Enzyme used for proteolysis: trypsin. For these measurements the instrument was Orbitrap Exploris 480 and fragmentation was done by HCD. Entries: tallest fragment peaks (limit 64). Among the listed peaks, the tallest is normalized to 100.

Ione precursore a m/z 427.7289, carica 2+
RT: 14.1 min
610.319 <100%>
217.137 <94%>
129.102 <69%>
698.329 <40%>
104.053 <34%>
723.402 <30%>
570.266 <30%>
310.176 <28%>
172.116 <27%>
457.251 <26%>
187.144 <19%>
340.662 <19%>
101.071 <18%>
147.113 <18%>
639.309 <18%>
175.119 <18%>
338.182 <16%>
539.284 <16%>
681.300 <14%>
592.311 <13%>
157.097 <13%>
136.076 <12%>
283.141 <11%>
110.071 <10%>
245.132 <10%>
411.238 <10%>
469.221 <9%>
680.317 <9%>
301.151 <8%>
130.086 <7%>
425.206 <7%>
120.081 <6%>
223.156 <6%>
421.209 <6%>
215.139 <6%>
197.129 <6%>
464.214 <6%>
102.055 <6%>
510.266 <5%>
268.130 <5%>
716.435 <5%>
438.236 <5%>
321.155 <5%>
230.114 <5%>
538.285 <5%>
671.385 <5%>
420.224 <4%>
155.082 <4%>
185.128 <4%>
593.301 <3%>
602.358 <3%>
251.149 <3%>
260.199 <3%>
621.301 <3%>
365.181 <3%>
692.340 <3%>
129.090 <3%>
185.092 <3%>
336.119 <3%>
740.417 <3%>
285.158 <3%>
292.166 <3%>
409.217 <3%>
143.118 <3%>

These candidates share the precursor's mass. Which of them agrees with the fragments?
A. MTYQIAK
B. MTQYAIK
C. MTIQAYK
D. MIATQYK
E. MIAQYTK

Candidate D. Matched b and y ion counts: 2 for A, 3 for B, 3 for C, 7 for D and 5 for E.

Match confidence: almost certain, 99%
Peak labels: 101.071: imm Q, 104.053: imm M, 129.102: y1-H2O, 130.086: y1-NH3, 136.076: imm Y, 147.113: y1, 185.128: int(IA), 217.137: a2, 230.114: int(TQ), 245.132: b2, 283.141: int(ATQ-H2O), 292.166: y2-H2O, 301.151: int(ATQ), 310.176: y2, 420.224: y3-H2O, 421.209: y3-NH3, 438.236: y3, 464.214: int(ATQY), 539.284: y4, 592.311: y5-H2O, 610.319: y5, 723.402: y6